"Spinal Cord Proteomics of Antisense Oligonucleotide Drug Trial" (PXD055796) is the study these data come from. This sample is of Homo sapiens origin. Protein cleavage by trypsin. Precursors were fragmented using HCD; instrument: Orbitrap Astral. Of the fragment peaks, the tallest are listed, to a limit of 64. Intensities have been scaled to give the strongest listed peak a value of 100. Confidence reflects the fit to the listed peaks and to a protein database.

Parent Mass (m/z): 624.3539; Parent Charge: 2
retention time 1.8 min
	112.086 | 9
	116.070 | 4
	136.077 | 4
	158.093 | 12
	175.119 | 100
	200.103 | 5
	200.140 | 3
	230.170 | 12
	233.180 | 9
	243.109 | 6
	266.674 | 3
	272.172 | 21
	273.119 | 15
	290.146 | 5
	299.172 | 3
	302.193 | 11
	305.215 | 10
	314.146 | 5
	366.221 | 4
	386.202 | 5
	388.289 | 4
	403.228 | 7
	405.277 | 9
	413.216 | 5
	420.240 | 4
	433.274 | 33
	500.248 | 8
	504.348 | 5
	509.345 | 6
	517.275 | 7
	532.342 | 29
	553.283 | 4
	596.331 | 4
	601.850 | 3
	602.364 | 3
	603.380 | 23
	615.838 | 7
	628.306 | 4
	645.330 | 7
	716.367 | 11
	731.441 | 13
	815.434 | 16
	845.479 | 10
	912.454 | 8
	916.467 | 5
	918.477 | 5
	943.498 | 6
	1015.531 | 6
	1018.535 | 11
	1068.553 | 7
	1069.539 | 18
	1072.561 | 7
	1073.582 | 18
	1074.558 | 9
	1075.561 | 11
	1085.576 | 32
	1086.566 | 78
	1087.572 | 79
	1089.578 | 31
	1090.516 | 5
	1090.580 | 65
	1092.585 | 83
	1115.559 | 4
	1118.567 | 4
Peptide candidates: {"[TMTpro]-QVAQNLDR": "near certain, 99%"}
Formula: C46[13C]7H91N15[15N]2O17
Monoisotopic mass: 1246.6954 Da
Matched intensity: 39%
Cleavages seen: 7 of 7
Protein: Delta-1-pyrroline-5-carboxylate dehydrogenase, mitochondrial (ALDH4A1, P30038)
Observed mass: 1246.693 Da
Interpreted peaks: 175.119 (y1), 433.274 (b1), 532.342 (b2), 603.380 (b3), 1073.582 (b7), 815.434 (y7), 273.119 (y2-NH3), 731.441 (b4), 158.093 (y1-NH3), 716.367 (y6), 305.215 (intact tag), 845.479 (b5), 112.086 (imm R-NH3), 405.277 (a1), 500.248 (y4-NH3), 403.228 (y3), 517.275 (y4), 645.330 (y5), 615.838 (parent-NH3^2+), 413.216 (VAQN internal), 290.146 (y2), 504.348 (a2), 386.202 (y3-NH3), 314.146 (AQN internal), 628.306 (y5-NH3), 299.172 (VAQ internal)